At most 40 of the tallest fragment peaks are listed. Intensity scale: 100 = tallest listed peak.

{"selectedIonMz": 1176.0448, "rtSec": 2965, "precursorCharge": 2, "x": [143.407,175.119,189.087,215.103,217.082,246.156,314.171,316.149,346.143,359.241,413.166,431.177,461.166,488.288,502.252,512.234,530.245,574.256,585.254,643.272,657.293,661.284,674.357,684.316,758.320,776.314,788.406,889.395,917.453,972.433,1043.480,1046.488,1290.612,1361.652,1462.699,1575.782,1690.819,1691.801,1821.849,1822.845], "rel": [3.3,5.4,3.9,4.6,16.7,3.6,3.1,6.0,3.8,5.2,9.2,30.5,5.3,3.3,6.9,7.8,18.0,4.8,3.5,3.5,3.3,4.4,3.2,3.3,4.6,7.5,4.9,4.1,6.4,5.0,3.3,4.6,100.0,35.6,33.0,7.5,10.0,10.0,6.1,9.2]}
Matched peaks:
175.12  y1 +R
246.16  y2 +A
359.24  y3 +L
488.29  y4 +E
674.36  y5 +W
788.41  y6 +N
917.45  y7 +E
1046.49  y8 +E
1290.61  y10 +PF
1361.65  y11 +A
1462.70  y12 +T
1575.78  y13 +L
1690.82  y14 +D
1821.85  y15 +M
217.08  b2 +SE
316.15  b3 +V
431.18  b4 +D
530.25  b5 +V
661.28  b6 +M
776.31  b7 +D
889.40  b8 +L
413.17  b4-H2O
512.23  b5-H2O
643.27  b6-H2O
972.43  b9-H2O
1043.48  b10-H2O
189.09  a2
502.25  a5
215.10  internal-VD
314.17  internal-VDV
346.14  internal-DVM
1822.85  y15 iso1
Candidate sequences:
#1 SEVDVMDLTAPFEENWELAR: 99%
Mods: none
Chemical formula: C103H155N25O36S
Calculated monoisotopic mass: 2350.0787 Da
Precursor error: -1.6 ppm
Matched intensity: 91%
Bonds covered: 17 of 19
Observed mass: 2350.075 Da
Order not fixed by the main ion series: S1-E2, P11-F12

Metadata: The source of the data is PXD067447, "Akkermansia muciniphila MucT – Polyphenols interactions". Sample from Akkermansia muciniphila ATCC BAA-835. Sample conditions: strain: MucT (ATCC BAA-835); material: cells; medium: basal medium; treatment: vehicle control; time: 12 h. Digestion enzyme: trypsin. Acquisition: HCD on Orbitrap Exploris 480.